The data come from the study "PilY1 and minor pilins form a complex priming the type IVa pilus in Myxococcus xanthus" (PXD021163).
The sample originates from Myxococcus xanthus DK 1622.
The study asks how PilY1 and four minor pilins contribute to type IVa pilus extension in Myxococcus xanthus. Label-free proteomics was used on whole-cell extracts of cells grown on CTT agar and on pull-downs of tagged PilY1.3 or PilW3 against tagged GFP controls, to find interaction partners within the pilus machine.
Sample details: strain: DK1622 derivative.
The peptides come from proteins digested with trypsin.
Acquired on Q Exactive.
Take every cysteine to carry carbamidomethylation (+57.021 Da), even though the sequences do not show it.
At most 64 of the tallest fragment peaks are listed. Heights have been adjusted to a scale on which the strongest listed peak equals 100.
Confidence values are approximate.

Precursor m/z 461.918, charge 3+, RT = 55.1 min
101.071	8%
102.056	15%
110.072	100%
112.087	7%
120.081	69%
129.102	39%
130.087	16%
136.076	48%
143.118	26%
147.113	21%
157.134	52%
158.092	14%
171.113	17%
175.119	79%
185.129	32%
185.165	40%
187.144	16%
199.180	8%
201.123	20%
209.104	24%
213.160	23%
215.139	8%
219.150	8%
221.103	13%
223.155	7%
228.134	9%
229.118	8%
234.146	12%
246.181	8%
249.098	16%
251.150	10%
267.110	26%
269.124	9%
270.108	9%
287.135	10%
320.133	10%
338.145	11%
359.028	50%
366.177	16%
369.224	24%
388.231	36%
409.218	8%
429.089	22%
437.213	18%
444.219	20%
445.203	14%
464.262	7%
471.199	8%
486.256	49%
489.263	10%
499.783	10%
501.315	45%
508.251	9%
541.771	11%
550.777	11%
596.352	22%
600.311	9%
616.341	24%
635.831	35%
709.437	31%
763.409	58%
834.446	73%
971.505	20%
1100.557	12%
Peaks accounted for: 175.119 is y1; 388.231 is y4; 501.315 is y5; 616.341 is y6; 763.409 is y7; 834.446 is y8; 971.505 is y9; 486.256 is y9^2; 1100.557 is y10; 550.777 is y10^2; 600.311 is y11^2; 635.831 is y12^2; 185.129 is b2; 158.092 is y1-NH3; 409.218 is y8-NH3^2; 541.771 is y10-H2O^2; 157.134 is a2; 143.118 is int. AV-CO; 171.113 is int. AV; 201.123 is int. VE-CO; 209.104 is int. HA; 228.134 is int. LGG; 229.118 is int. VE; 249.098 is int. EH-H2O; 267.110 is int. EH; 320.133 is int. EHA-H2O; 338.145 is int. EHA; 366.177 is int. VEH; 437.213 is int. AVEH; 471.199 is int. HAFD; 102.056 is immonium E; 110.072 is immonium H; 112.087 is immonium R-NH3; 120.081 is immonium F
What it could be:
- IAVEHAFDLGGVR - high, 99%
Mods: none
Elemental formula: C62H98N18O18
Intensity explained: 64%
Bonds covered: 10 of 12
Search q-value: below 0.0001
Species: Myxococcus xanthus
Precursor neutral mass: 1382.732 Da
Residues the ladder does not order: G10-V12